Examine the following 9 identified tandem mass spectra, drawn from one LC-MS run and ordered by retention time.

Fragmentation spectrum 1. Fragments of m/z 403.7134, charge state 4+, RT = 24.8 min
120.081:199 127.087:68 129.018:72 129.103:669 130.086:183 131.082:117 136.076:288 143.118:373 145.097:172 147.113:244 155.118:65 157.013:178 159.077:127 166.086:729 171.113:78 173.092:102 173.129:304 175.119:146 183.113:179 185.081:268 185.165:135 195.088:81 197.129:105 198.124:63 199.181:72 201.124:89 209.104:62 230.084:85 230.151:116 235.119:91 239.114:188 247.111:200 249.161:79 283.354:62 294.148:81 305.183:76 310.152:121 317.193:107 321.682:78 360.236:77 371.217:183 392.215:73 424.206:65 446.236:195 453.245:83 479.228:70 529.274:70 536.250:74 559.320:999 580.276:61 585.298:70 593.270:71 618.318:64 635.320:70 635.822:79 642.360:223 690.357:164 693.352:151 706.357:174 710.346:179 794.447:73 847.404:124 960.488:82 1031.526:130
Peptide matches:
  ATGITHAIHGNFSGTK	firm
Modified residues: none
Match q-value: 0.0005
Species: Dicentrarchus labrax
Annotated peaks: 147.113 [y1]; 305.183 [y3]; 392.215 [y4]; 710.346 [y7]; 847.404 [y8]; 424.206 [y8^2]; 960.488 [y9]; 1031.526 [y10]; 635.320 [y12^2]; 173.092 [b2]; 129.103 [y1-H2O]; 130.086 [y1-NH3]; 230.151 [y2-H2O]; 145.097 [a2]; 120.081 [F immonium]; 635.822 [y12^2 M+1]

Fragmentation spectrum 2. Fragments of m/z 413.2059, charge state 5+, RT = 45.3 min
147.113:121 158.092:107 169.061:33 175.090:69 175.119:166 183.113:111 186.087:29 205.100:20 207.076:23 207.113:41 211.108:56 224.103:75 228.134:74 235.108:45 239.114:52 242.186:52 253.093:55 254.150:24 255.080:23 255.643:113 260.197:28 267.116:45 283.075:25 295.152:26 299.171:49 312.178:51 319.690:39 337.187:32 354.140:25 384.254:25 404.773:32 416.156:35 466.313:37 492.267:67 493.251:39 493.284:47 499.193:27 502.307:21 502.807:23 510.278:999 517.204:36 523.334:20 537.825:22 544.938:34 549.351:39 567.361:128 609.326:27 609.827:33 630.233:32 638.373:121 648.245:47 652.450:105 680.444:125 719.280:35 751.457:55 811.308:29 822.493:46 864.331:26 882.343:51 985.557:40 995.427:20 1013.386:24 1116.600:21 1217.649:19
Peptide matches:
  LNAMYDHTMYALKPTHR	firm
Modified residues: none
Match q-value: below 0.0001
Species: Dicentrarchus labrax
Annotated peaks: 175.119 [y1]; 312.178 [y2]; 510.278 [y4]; 255.643 [y4^2]; 638.373 [y5]; 319.690 [y5^2]; 751.457 [y6]; 822.493 [y7]; 985.557 [y8]; 493.284 [y8^2]; 1116.600 [y9]; 1217.649 [y10]; 609.326 [y10^2]; 544.938 [y13^3]; 228.134 [b2]; 299.171 [b3]; 158.092 [y1-NH3]; 295.152 [y2-NH3]; 492.267 [y4-H2O]; 493.251 [y4-NH3]; 211.108 [b2-NH3]; 186.087 [internal NA]; 207.113 [internal YA-CO]; 235.108 [internal YA]; 239.114 [internal HT]; 242.186 [internal LK]; 253.093 [internal DH]; 354.140 [internal DHT]; 416.156 [internal YDH]; 517.204 [internal YDHT]; 609.827 [y10^2 M+1]

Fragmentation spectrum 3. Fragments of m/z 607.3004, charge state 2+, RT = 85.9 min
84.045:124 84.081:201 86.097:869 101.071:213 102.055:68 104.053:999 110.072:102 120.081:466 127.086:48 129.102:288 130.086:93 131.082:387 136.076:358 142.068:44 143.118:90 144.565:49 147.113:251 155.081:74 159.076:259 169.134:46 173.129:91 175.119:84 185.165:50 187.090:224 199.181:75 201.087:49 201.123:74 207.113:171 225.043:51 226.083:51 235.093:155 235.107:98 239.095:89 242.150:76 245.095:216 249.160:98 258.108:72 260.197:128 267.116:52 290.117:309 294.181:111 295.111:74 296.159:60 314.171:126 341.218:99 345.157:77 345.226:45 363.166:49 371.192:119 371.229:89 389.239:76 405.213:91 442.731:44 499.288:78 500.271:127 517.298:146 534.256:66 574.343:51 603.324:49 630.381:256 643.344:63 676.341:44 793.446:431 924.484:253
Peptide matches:
  SAMMYIQELK	firm
Modified residues: none
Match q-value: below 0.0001
Annotated peaks: 147.113 [y1]; 260.197 [y2]; 389.239 [y3]; 517.298 [y4]; 630.381 [y5]; 793.446 [y6]; 924.484 [y7]; 159.076 [b2]; 290.117 [b3]; 129.102 [y1-H2O]; 130.086 [y1-NH3]; 371.229 [y3-H2O]; 499.288 [y4-H2O]; 500.271 [y4-NH3]; 131.082 [a2]; 242.150 [internal IQ]; 258.108 [internal QE]; 267.116 [internal MY-CO]; 295.111 [internal MY]; 371.192 [internal IQE]; 405.213 [internal YIQ]; 534.256 [internal YIQE]; 84.045 [E-H2O immonium]; 84.081 [K-NH3 immonium]; 86.097 [L/I immonium]; 101.071 [Q immonium]; 102.055 [E immonium]; 104.053 [M immonium]; 136.076 [Y immonium]

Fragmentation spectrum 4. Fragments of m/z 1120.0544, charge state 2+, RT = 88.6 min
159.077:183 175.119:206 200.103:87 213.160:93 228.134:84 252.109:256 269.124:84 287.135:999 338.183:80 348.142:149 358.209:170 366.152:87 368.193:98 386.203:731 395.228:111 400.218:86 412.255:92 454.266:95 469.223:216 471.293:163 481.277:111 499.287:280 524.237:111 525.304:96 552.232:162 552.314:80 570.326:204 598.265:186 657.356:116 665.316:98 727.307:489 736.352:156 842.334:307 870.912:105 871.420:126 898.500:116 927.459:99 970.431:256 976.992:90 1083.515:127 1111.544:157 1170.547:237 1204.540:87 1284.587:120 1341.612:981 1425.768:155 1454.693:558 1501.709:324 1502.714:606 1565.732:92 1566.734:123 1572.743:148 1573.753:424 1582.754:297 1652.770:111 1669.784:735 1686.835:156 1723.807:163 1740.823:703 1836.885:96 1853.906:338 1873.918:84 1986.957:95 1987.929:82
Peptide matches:
  SAQVLASQLGNSLKDEEMYR	firm
Modified residues: none
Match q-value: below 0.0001
Species: Dicentrarchus labrax
Annotated peaks: 175.119 [y1]; 338.183 [y2]; 469.223 [y3]; 598.265 [y4]; 727.307 [y5]; 842.334 [y6]; 970.431 [y7]; 1083.515 [y8]; 1170.547 [y9]; 1284.587 [y10]; 1341.612 [y11]; 1454.693 [y12]; 1582.754 [y13]; 1669.784 [y14]; 1740.823 [y15]; 870.912 [y15^2]; 1853.906 [y16]; 927.459 [y16^2]; 976.992 [y17^2]; 159.077 [b2]; 287.135 [b3]; 386.203 [b4]; 499.287 [b5]; 570.326 [b6]; 657.356 [b7]; 898.500 [b9]; 1565.732 [y13-NH3]; 1652.770 [y14-NH3]; 1723.807 [y15-NH3]; 1836.885 [y16-NH3]; 269.124 [b3-H2O]; 368.193 [b4-H2O]; 481.277 [b5-H2O]; 552.314 [b6-H2O]; 358.209 [a4]; 471.293 [a5]; 1111.544 [precursor-NH3^2]; 200.103 [internal AQ]; 213.160 [internal VL]; 228.134 [internal QV]; 400.218 [internal LASQ]; 412.255 [internal AQVL]; 871.420 [y15^2 M+1]; 1566.734 [y13-NH3 M+1]

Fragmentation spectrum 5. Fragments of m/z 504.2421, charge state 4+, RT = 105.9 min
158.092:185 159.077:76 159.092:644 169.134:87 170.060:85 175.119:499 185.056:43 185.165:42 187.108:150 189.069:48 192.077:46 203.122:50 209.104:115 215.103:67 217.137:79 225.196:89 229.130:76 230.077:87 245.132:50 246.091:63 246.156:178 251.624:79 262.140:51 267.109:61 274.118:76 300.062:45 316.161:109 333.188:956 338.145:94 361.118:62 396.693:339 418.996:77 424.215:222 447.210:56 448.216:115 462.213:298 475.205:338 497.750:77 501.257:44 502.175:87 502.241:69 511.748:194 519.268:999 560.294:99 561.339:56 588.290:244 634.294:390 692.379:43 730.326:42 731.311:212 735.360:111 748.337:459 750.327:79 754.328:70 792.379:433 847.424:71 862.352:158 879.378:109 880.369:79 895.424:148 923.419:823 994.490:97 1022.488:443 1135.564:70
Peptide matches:
  AHEHIFGMVLMNDWSAR	firm
Modified residues: none
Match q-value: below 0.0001
Species: Dicentrarchus labrax
Annotated peaks: 175.119 [y1]; 246.156 [y2]; 333.188 [y3]; 519.268 [y4]; 634.294 [y5]; 748.337 [y6]; 879.378 [y7]; 209.104 [b2]; 338.145 [b3]; 475.205 [b4]; 588.290 [b5]; 735.360 [b6]; 792.379 [b7]; 396.693 [b7^2]; 923.419 [b8]; 462.213 [b8^2]; 1022.488 [b9]; 511.748 [b9^2]; 1135.564 [b10]; 158.092 [y1-NH3]; 229.130 [y2-NH3]; 316.161 [y3-NH3]; 501.257 [y4-H2O]; 502.241 [y4-NH3]; 251.624 [y4-NH3^2]; 730.326 [y6-H2O]; 731.311 [y6-NH3]; 862.352 [y7-NH3]; 447.210 [a4]; 560.294 [a5]; 895.424 [a8]; 994.490 [a9]; 159.077 [internal SA]; 189.069 [internal GM]; 217.137 [internal LM-CO]; 230.077 [internal ND]; 245.132 [internal LM]; 246.091 [internal MN]; 267.109 [internal HE]; 274.118 [internal WS]; 361.118 [internal MND]; 159.092 [W immonium]

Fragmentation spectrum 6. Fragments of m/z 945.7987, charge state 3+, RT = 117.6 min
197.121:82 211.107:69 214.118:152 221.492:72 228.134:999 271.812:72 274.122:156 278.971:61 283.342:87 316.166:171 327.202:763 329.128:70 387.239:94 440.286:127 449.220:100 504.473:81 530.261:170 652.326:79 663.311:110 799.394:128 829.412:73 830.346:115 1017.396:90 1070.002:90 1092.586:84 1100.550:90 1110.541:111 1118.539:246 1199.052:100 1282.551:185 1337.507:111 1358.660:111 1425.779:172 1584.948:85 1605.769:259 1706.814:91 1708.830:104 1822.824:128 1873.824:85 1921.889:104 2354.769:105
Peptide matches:
  INVLC[+57.0215]PAFVDTPLLHSVEHEDNMGK	good
Modified residues: carbamidomethylation on C5
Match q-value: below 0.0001
Species: Dicentrarchus labrax
Annotated peaks: 449.220 [y4]; 830.346 [y7]; 1282.551 [y11]; 1605.769 [y14]; 1706.814 [y15]; 1070.002 [y19^2]; 1118.539 [y20^2]; 228.134 [b2]; 327.202 [b3]; 440.286 [b4]; 211.107 [b2-NH3]; 214.118 [internal NV]; 274.122 [internal LC[+57.0215]]; 316.166 [internal PAF]; 329.128 [internal C[+57.0215]PA]; 530.261 [internal PAFVD]

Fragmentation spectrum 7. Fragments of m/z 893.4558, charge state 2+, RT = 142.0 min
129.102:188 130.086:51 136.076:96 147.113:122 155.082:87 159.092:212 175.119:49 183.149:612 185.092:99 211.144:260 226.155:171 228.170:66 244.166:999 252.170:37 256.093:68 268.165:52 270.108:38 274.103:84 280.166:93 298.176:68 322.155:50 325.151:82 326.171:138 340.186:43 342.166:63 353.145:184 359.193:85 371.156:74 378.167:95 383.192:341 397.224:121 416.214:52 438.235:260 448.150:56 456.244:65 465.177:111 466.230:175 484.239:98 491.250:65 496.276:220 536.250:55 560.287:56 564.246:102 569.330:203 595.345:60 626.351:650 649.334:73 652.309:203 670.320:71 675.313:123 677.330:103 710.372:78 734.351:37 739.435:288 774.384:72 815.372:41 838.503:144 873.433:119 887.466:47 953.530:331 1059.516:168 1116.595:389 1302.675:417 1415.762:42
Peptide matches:
  EGSPIWYDVIGPLDPK	firm
Modified residues: none
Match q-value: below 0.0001
Species: Dicentrarchus labrax
Annotated peaks: 147.113 [y1]; 244.166 [y2]; 359.193 [y3]; 569.330 [y5]; 626.351 [y6]; 739.435 [y7]; 838.503 [y8]; 953.530 [y9]; 1116.595 [y10]; 1302.675 [y11]; 1415.762 [y12]; 274.103 [b3]; 371.156 [b4]; 484.239 [b5]; 670.320 [b6]; 129.102 [y1-H2O]; 130.086 [y1-NH3]; 226.155 [y2-H2O]; 342.166 [y3-NH3]; 256.093 [b3-H2O]; 353.145 [b4-H2O]; 466.230 [b5-H2O]; 652.309 [b6-H2O]; 815.372 [b7-H2O]; 456.244 [a5]; 155.082 [internal GP]; 183.149 [internal PI-CO]; 185.092 [internal SP]; 211.144 [internal PI]; 268.165 [internal IGP]; 280.166 [internal SPI-H2O]; 298.176 [internal SPI]; 326.171 [internal PLD]; 378.167 [internal YDV]; 383.192 [internal GPLD]; 397.224 [internal PIW]; 465.177 [internal WYD]; 491.250 [internal YDVI]; 560.287 [internal PIWY]; 564.246 [internal WYDV]; 675.313 [internal PIWYD]; 774.384 [internal PIWYDV]; 136.076 [Y immonium]; 159.092 [W immonium]

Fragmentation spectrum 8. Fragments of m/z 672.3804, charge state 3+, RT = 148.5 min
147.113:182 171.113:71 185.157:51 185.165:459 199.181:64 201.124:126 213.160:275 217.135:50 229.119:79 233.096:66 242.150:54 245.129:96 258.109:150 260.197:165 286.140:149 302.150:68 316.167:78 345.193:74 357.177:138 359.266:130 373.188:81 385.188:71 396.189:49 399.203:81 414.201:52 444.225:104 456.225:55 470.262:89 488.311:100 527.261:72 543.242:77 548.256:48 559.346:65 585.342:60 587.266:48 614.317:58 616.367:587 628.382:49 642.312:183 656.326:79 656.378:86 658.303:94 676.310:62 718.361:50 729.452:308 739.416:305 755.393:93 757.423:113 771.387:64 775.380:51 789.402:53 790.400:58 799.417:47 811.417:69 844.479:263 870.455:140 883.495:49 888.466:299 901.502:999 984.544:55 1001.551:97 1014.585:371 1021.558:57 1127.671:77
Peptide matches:
  VLAGPFATMILGDLGAEVIK	firm
Modified residues: none
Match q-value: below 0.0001
Annotated peaks: 147.113 [y1]; 260.197 [y2]; 359.266 [y3]; 488.311 [y4]; 559.346 [y5]; 616.367 [y6]; 729.452 [y7]; 844.479 [y8]; 901.502 [y9]; 1014.585 [y10]; 1127.671 [y11]; 213.160 [b2]; 585.342 [b6]; 656.378 [b7]; 757.423 [b8]; 888.466 [b9]; 1001.551 [b10]; 883.495 [y9-H2O]; 739.416 [b8-H2O]; 870.455 [b9-H2O]; 185.165 [a2]; 628.382 [a7]; 171.113 [internal LG]; 201.124 [internal DL-CO]; 217.135 [internal PF-CO]; 229.119 [internal DL]; 233.096 [internal TM]; 242.150 [internal LAG]; 245.129 [internal PF]; 258.109 [internal GAE]; 286.140 [internal LGD]; 302.150 [internal GPF]; 316.167 [internal PFA]; 357.177 [internal DLGA]; 373.188 [internal AGPF]; 548.256 [internal PFATM]

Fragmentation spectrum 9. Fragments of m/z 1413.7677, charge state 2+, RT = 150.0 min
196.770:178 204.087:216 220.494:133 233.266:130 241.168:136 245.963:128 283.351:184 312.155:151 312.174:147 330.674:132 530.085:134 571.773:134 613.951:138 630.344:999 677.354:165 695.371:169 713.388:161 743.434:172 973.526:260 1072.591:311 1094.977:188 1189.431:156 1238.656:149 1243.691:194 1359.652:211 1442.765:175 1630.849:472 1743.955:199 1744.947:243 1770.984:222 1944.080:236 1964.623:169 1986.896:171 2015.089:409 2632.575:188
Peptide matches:
  TALLDAAGVASLLSTAEAVVTEIPKEEK	good
Modified residues: none
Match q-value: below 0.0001
Species: Dicentrarchus labrax
Annotated peaks: 630.344 [y5]; 743.434 [y6]; 973.526 [y8]; 1072.591 [y9]; 1442.765 [y13]; 1630.849 [y15]; 1743.955 [y16]; 1944.080 [y18]; 2015.089 [y19]; 713.388 [b8]; 695.371 [b8-H2O]; 1744.947 [y16 M+1]

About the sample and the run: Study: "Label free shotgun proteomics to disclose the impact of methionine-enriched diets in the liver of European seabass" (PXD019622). The sample was prepared from Dicentrarchus labrax. Digestion enzyme: trypsin. The instrument used was Q Exactive.